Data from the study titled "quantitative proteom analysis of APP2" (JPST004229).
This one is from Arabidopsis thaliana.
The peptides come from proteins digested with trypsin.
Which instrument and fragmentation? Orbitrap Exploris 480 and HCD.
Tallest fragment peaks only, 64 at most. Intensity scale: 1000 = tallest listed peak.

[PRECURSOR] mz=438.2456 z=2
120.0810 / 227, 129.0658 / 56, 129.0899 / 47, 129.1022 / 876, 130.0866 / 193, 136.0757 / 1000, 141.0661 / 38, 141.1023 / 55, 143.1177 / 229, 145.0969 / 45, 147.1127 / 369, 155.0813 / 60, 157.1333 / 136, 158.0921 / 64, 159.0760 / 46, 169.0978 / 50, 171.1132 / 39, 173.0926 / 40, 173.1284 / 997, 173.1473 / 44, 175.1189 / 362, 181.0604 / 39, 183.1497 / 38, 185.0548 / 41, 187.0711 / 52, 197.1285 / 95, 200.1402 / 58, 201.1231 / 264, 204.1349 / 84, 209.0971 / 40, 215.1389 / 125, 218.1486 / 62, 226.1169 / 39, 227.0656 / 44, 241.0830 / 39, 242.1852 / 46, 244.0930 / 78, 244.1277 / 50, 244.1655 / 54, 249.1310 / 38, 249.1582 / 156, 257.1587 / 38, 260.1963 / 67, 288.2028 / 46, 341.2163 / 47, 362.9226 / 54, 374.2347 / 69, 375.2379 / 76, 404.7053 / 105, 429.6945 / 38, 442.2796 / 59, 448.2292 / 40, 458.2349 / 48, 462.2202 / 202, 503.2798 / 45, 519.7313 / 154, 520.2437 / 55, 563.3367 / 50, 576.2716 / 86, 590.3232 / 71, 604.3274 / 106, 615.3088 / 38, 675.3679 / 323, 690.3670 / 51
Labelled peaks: 129.1022 -> y1-H2O+, 130.0866 -> y1-NH3+, 147.1127 -> y1+, 173.1284 -> a2+, 201.1231 -> b2+, 242.1852 -> y2-H2O+, 244.1655 -> a3+, 260.1963 -> y2+, 374.2347 -> y3+, 503.2798 -> y4+, 604.3274 -> y5+, 675.3679 -> y6+
Interpretation: SLATENLK
Chance of being right: 0.99
Monoisotopic mass: 874.4760 Da | Matched intensity: 41% | Cleavages seen: 6 of 7 | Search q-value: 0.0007 | Order taken from the database: S1-L2